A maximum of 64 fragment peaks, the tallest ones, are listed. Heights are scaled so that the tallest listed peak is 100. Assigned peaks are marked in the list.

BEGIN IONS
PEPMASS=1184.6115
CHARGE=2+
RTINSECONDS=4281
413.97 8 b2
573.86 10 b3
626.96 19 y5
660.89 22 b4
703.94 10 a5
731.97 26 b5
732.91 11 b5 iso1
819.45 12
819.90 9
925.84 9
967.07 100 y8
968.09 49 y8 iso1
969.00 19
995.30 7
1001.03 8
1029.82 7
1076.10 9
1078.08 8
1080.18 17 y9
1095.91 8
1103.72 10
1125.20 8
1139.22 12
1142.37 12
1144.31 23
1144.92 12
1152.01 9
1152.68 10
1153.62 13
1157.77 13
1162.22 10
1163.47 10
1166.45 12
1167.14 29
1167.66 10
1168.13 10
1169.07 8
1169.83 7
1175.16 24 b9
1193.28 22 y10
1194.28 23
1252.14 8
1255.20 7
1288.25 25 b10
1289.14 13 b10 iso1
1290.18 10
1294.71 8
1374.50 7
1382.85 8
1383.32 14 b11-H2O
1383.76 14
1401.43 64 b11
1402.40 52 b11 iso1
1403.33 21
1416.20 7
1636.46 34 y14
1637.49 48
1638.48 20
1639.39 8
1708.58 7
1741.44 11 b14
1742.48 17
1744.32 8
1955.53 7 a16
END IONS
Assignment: (+229.16)-ALC(+57.02)SAPAC(+57.02)DIIPQDEIIPR - highly likely
Modified residues: a TMT 6/10/11-plex tag on the N-terminus, carbamidomethylation on C3 and carbamidomethylation on C8; Chemical formula: C99[13C]4H171N26[15N]O32S2; Precursor mass error: -1.9 ppm; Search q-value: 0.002

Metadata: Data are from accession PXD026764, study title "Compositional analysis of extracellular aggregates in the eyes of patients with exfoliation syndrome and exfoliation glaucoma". Species: Homo sapiens. Lens capsule and aqueous humor from cataract surgery patients with exfoliation syndrome or exfoliation glaucoma were compared with cataract controls using TMT proteomics. The aim was to define the composition of exfoliation material and find biomarkers. Sample conditions: material: lens capsule; fraction: 21% acetonitrile elution step. Proteins were proteolysed with trypsin. Spectra from Orbitrap Fusion, fragmentation method CID. Fragments were measured at unit resolution, so match them within 0.5 m/z.